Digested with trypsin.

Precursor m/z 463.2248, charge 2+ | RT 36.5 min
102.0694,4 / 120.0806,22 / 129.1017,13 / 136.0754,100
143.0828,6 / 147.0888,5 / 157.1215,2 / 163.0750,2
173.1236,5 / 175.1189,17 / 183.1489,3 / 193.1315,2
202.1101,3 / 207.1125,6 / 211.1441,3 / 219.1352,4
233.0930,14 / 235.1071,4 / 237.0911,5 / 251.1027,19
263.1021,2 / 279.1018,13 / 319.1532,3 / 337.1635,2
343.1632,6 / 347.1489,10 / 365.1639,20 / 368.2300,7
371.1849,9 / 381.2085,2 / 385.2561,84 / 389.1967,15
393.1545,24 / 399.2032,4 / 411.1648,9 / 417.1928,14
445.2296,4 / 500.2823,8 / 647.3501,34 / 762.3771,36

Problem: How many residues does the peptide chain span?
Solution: The peptide has 7 residues.

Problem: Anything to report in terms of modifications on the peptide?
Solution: None to report.

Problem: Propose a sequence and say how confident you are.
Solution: YDFDPLR, probability 0.99

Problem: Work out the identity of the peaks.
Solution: y1 +R 175.1189, y3 +PL 385.2561, y4 +D 500.2823, y5 +F 647.3501, y6 +D 762.3771, y3-NH3 368.2300, a2 251.1027, int(PL-CO) 183.1489, int(PL) 211.1441, int(DF-CO) 235.1071, int(DF) 263.1021, imm(F) 120.0806, imm(Y) 136.0754

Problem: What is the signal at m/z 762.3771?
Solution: m/z: 762.3771 | Ion: y6 | Description: the last 6 residues (DFDPLR), charge 1+